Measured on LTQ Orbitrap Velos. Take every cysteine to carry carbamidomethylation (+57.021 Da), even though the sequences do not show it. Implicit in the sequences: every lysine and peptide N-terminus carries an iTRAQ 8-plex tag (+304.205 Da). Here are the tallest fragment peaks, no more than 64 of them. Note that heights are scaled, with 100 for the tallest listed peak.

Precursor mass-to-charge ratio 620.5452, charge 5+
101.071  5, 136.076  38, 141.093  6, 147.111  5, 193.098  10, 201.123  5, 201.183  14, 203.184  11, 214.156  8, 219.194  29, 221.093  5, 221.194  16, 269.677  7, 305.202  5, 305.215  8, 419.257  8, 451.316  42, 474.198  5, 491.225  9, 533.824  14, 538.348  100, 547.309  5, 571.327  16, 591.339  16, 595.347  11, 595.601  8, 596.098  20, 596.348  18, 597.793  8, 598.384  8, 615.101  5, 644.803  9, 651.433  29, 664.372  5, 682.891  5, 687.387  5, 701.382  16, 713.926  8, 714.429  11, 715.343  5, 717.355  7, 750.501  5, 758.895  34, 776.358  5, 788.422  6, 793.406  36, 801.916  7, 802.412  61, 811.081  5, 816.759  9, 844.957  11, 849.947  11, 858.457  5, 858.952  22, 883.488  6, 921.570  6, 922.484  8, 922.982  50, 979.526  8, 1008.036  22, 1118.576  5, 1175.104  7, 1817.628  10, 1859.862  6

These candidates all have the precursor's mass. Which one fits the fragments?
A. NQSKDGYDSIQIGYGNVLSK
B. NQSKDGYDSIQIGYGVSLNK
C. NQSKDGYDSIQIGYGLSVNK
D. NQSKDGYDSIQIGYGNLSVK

Option: A; peptide: NQSKDGYDSIQIGYGNVLSK.

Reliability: very high
Annotation: 451.32 (y_1) | 538.35 (y_2) | 269.68 (y_2 2+) | 651.43 (y_3) | 750.50 (y_4) | 921.57 (y_6) | 571.33 (y_8 2+) | 419.26 (b_1) | 547.31 (b_2) | 533.82 (b_4 2+) | 591.34 (b_5 2+) | 701.38 (b_7 2+) | 758.90 (b_8 2+) | 802.41 (b_9 2+) | 858.95 (b_10 2+) | 922.98 (b_11 2+) | 979.53 (b_12 2+) | 1008.04 (b_13 2+) | 1175.10 (b_16 2+) | 682.89 (y_10-H2O 2+) | 922.48 (y_14-NH3 2+) | 793.41 (b_9-H2O 2+) | 849.95 (b_10-H2O 2+) | 193.10 (int(GY-CO)) | 201.12 (int(SI)) | 221.09 (int(GY)) | 101.07 (Imm-Q) | 136.08 (Imm-Y) | 305.22 (cleaved tag)